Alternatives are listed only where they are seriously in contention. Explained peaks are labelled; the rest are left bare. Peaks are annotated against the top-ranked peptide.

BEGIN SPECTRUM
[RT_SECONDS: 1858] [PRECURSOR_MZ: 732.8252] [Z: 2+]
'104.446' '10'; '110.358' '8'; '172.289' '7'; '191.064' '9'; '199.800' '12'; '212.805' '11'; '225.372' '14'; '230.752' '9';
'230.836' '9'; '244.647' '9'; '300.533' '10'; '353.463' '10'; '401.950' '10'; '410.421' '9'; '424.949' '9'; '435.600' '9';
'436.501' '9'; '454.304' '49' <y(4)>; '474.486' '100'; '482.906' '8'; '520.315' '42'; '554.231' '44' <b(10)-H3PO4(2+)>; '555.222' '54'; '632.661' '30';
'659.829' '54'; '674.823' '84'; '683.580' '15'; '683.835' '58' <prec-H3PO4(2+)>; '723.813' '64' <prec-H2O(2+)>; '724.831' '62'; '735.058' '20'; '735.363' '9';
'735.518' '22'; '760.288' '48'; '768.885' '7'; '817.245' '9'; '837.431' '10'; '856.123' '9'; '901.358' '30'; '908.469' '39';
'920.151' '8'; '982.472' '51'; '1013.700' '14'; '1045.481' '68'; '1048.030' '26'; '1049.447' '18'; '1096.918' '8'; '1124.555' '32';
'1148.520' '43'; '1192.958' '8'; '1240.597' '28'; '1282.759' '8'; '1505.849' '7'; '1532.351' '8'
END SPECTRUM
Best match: HS(+79.97)EEAEFTPPLK, 0.50; HSEEAEFT(+79.97)PPLK, 0.10
Measured neutral mass: 1463.636 Da

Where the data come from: The sample was prepared from Homo sapiens. The sample: strain: HEK293T; material: cell lysate; extract: TiO2 phosphopeptide enrichment; genotype: GFP only (control). The protease used was trypsin.